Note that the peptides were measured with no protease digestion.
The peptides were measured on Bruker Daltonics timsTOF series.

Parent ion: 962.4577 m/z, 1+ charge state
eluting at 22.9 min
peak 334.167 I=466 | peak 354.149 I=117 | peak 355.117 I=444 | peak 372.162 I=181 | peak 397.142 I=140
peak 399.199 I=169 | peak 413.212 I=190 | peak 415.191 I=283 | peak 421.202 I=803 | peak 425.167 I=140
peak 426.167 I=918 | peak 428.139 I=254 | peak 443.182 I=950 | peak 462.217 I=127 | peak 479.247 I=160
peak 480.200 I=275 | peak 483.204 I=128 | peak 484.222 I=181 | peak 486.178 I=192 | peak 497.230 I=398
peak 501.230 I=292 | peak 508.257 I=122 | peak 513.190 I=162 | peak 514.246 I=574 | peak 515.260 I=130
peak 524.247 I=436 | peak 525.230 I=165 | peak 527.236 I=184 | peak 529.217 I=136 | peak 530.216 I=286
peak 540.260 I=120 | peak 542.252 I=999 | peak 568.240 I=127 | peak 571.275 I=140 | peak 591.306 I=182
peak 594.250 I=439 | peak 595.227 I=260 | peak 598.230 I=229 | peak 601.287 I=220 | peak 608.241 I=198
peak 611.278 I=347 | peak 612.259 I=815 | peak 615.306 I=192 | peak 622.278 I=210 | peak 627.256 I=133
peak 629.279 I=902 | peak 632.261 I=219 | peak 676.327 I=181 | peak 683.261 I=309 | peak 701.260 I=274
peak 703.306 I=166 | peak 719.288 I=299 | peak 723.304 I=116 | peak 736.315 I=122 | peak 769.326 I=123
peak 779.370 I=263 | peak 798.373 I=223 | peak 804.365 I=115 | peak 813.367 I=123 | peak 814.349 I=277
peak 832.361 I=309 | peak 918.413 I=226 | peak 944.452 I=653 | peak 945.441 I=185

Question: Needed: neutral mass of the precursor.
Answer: Neutral mass = 1 × (m/z − 1.00728) = 961.450 Da.

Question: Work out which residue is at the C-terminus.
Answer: Residue: phenylalanine (F).

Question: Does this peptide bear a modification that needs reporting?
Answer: None to report.

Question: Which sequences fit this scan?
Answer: QENAVSPAF
Assignment confidence: confident, 99%
Other candidates: none close

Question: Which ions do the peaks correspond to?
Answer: 334.167 -> y3, 421.202 -> y4, 591.306 -> y6, 443.182 -> b4, 542.252 -> b5, 629.279 -> b6, 425.167 -> b4-H2O, 612.259 -> b6-NH3, 415.191 -> a4, 601.287 -> a6

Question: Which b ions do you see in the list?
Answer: b4, b5 and b6.

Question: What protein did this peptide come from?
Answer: Selenocysteine insertion sequence-binding protein 2 (SECISBP2, Q96T21), residues 548 to 556.